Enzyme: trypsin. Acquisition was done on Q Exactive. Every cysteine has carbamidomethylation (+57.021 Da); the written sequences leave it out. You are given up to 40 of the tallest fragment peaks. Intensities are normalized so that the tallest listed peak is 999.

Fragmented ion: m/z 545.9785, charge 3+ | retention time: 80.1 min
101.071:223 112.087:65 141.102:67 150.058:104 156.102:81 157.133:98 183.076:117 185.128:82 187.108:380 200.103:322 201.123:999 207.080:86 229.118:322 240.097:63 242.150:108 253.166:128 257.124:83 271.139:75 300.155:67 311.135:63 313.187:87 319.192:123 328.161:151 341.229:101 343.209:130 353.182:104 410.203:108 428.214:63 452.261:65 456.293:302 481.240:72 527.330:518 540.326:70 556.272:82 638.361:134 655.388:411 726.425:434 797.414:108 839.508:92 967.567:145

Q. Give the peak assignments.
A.
187.108  y2
343.209  y3
456.293  y4
527.330  y5
655.388  y6
726.425  y7
839.508  y8
967.567  y10
229.118  b2
300.155  b3
428.214  b4
556.272  b5
797.414  b8
638.361  y6-NH3
410.203  b4-H2O
201.123  a2
157.133  internal IA-CO
185.128  internal IA
200.103  internal AQ
242.150  internal QL
257.124  internal QQ
271.139  internal AQA
313.187  internal IAQ
328.161  internal AQQ
341.229  internal ALR
101.071  imm. Q
112.087  imm. R-NH3

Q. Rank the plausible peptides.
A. DIAQQLGAIAQALRPA
How sure: confident, 99%

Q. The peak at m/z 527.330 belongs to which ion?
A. Peak m/z 527.330 -> y5: the last 5 residues (ALRPA), charge 1+.